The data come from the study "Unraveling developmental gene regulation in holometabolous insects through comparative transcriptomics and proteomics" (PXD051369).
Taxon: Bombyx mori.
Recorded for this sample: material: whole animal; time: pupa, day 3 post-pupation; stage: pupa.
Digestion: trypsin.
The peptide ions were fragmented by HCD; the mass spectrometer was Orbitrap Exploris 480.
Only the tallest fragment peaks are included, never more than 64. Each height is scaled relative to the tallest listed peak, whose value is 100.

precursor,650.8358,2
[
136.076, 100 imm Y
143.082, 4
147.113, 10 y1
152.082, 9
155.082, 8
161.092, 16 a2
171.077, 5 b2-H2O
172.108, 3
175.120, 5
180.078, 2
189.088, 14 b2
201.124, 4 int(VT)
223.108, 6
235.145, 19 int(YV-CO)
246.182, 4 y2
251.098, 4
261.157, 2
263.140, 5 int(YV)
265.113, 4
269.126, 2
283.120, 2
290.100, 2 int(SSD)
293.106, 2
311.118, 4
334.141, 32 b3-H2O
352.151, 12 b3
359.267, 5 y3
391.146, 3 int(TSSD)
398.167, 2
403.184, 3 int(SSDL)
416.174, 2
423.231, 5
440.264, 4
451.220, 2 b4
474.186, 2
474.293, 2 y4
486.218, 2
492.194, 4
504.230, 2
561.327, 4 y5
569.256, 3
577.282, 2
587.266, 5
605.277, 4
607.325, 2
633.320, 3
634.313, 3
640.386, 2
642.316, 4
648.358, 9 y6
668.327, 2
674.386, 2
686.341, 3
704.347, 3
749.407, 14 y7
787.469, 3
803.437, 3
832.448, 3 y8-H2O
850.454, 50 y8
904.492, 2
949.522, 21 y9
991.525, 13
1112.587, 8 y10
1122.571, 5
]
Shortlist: {"TSYVTTSSDLVK": 0.99}
Mass error: +0.9 ppm | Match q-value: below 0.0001 | Precursor neutral mass: 1299.657 Da | Order not fixed by the main ion series: T1-S2